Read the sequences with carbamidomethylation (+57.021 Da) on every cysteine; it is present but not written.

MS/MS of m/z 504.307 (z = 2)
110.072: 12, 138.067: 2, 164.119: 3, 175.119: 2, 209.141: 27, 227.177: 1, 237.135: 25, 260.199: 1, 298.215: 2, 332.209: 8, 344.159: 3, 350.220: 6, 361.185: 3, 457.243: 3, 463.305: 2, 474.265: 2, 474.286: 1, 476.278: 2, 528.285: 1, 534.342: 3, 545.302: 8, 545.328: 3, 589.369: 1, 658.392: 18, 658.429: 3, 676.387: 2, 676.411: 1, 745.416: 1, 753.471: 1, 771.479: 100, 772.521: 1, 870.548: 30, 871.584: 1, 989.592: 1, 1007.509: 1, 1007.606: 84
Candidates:
1. HVLLALGER: firm
Modifications: none
Share of listed intensity explained: 93%
Bond coverage: 7 of 8
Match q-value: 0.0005
From protein: EF-hand domain-containing protein (A0A0K0E289)
Position in protein: 105-113
Protein's organism: Strongyloides stercoralis
Peak labels: y7+ 771.48, p+ 1007.61, y8+ 870.55, a2+ 209.14, b2+ 237.14, y6+ 658.39, imm. H 110.07, y5+ 545.30, b3-H2O+ 332.21, b3+ 350.22, b5+ 534.34, y3+ 361.19, y4-NH3+ 457.24, y3-NH3+ 344.16, b4+ 463.31, internal LLA 298.22, y4+ 474.27, y1+ 175.12, y7-H2O+ 753.47, internal LL 227.18, y5-NH3+ 528.29

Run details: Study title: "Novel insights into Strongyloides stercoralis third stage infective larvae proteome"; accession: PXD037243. Sample origin: Strongyloides stercoralis. The study characterises the proteome of Strongyloides stercoralis infective third-stage larvae (iL3) cultured from the stool of an infected person. Identified proteins were annotated by GO and InterPro terms and screened for low homology and predicted B-cell epitopes to propose serodiagnostic candidates. There is no comparison between conditions. 10,000 iL3 lysed in RapiGest/TEAB with sonication; reduced (TCEP), alkylated (iodoacetamide), trypsin-digested, C18 cleanup. Micro-LC (Halo C18) and nano-LC (PepMap C18) with TripleTOF 5600+ DDA; searched with ProteinPilot/Mascot against S. stercoralis UniProt. Experimental condition: material: infective third-stage larvae (iL3); time: 3 days agar plate culture; extract: RapiGest SF in TEAB lysate, tryptic digest. The proteins were cleaved with trypsin. The mass spectrometer used for acquisition was TripleTOF 5600.